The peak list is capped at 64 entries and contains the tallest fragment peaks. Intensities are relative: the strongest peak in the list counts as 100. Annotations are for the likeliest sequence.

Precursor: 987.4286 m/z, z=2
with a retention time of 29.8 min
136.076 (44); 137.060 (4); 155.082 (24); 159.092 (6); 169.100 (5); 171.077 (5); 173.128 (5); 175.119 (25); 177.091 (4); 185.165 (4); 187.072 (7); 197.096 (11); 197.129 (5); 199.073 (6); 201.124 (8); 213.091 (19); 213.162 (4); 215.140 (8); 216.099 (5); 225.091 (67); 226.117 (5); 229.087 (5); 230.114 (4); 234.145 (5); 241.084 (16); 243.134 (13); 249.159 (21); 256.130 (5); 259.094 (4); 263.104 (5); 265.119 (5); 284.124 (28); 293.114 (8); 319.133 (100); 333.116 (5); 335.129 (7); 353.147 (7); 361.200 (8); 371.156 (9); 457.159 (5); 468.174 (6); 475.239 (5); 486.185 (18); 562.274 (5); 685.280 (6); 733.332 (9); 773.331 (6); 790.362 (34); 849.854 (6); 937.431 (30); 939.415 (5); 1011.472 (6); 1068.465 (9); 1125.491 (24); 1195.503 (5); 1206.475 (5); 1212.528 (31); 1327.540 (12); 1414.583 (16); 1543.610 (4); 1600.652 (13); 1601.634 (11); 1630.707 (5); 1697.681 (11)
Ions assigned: y1 = 175.119 | y2 = 361.200 | y3 = 475.239 | y4 = 562.274 | y6 = 733.332 | y7 = 790.362 | y8 = 937.431 | y9 = 1068.465 | y10 = 1125.491 | y11 = 1212.528 | y12 = 1327.540 | y13 = 1414.583 | y14 = 1543.610 | y15 = 1600.652 | y16 = 1697.681 | y7-17 = 773.331 | y11-17 = 1195.503 | a2 = 249.159 | int. PGE = 284.124 | int. PGES = 371.156 | int. PGESD = 486.185 | immonium Y = 136.076 | immonium W = 159.092
Match: YLPGESDSGMFGGNSNWR [confident]
Chemical formula: C85H120N24O29S
Calculated mass: 1972.8374 Da
Precursor error: +2.7 ppm
Bond coverage: 15 of 17
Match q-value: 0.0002
Protein's organism: Saccharomyces cerevisiae

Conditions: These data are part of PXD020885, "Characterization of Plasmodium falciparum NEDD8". The sample under study is from Saccharomyces cerevisiae. Conditions of this sample: strain: BY4741; material: anti-HA immunoprecipitate of cell lysate; genotype: rub1 deletion expressing HA-tagged P. falciparum NEDD8; treatment: anti-HA immunoprecipitation; medium: YPD; extract: in-gel tryptic digest. The proteins were cleaved with trypsin. The mass spectrometer used was Q Exactive HF, with HCD as the fragmentation method.